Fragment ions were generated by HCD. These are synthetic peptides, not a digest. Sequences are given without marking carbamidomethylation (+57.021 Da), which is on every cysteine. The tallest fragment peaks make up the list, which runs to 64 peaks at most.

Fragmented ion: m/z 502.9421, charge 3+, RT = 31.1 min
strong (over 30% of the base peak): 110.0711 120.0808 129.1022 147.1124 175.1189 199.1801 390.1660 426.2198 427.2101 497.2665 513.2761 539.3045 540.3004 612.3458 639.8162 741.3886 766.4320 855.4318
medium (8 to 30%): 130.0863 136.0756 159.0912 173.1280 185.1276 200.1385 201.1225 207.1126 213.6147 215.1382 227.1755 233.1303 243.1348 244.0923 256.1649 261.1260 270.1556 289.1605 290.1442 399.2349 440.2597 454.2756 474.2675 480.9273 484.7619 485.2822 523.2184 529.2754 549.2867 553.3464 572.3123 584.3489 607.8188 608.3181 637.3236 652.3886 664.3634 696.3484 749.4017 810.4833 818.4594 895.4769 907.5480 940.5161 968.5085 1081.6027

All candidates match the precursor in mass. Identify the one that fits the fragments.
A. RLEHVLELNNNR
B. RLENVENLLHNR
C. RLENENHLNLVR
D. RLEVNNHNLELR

B, sequence RLENVENLLHNR. Counting the matched b and y ions gives 3 for A, 17 for B, 3 for C and 4 for D.

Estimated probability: 0.99
What each peak is:
- immonium H, 110.0711
- y1, 175.1189
- int. LL-CO, 199.1801
- y3²⁺, 213.6147
- int. LE-CO, 215.1382
- int. LL, 227.1755
- int. LE, 243.1348
- int. EN, 244.0923
- y4²⁺, 270.1556
- y2, 289.1605
- b3, 399.2349
- y3, 426.2198
- b8²⁺, 484.7619
- a4, 485.2822
- precursor-NH3³⁺, 497.2665
- b4, 513.2761
- y4, 539.3045
- a5, 584.3489
- b5, 612.3458
- y5, 652.3886
- b6, 741.3886
- y6-NH3, 749.4017
- y6, 766.4320
- b7, 855.4318
- y7, 895.4769
- a8, 940.5161
- b8, 968.5085
- b9, 1081.6027